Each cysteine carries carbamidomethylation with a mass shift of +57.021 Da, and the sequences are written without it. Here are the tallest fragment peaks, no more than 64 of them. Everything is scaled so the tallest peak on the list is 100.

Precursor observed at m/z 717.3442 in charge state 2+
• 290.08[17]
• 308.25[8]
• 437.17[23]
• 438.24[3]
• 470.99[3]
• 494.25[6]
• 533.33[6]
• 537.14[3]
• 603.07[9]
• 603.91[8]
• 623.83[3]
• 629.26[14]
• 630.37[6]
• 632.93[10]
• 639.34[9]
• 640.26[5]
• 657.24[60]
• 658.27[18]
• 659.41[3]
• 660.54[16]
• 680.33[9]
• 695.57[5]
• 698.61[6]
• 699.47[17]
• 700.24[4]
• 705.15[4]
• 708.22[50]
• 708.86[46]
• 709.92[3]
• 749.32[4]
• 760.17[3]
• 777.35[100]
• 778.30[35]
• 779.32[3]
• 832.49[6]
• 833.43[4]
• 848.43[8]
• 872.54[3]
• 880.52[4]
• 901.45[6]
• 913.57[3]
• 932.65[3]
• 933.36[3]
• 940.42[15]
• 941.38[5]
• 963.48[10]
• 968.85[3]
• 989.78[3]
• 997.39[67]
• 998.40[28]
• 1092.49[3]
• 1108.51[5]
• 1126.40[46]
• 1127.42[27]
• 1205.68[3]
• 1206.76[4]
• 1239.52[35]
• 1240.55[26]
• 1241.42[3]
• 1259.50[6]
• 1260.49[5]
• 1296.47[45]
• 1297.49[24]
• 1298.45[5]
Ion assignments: 290.08 (b3-18), 308.25 (b3), 437.17 (b4), 438.24 (b4 iso1), 494.25 (b5), 533.33 (y4), 629.26 (a6), 639.34 (b6-18), 640.26 (b6-18 iso1), 657.24 (b6), 658.27 (b6 iso1), 680.33 (y5), 708.22 (parent-18^2+), 777.35 (y6), 778.30 (y6 iso1), 901.45 (b8), 940.42 (y7), 941.38 (y7 iso1), 997.39 (y8), 998.40 (y8 iso1), 1108.51 (y9-18), 1126.40 (y9), 1127.42 (y9 iso1), 1239.52 (y10), 1240.55 (y10 iso1), 1259.50 (b11), 1260.49 (b11 iso1), 1296.47 (y11), 1297.49 (y11 iso1)
Call: HGLEGYPFTQER (prob. 99%)
Molecular formula: C64H92N18O20; Theoretical neutral mass: 1432.6735 Da; Intensity explained: 75%; Backbone bonds with an ion: 9 of 11; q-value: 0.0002; Protein: protein-disulfide reductase (KP509_32G016200, A0A8T2QR32); Location: 322-333; Order not fixed by the main ion series: T9-E11

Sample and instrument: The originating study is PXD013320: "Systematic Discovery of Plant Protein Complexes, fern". Species of origin: Ceratopteris richardii. Recorded for this sample: run type: fraction series; material: frond extract; extract: native extract, size exclusion chromatography. enzyme=trypsin. The experiment used Orbitrap Fusion as its mass spectrometer. Fragment tolerance: 0.5 m/z.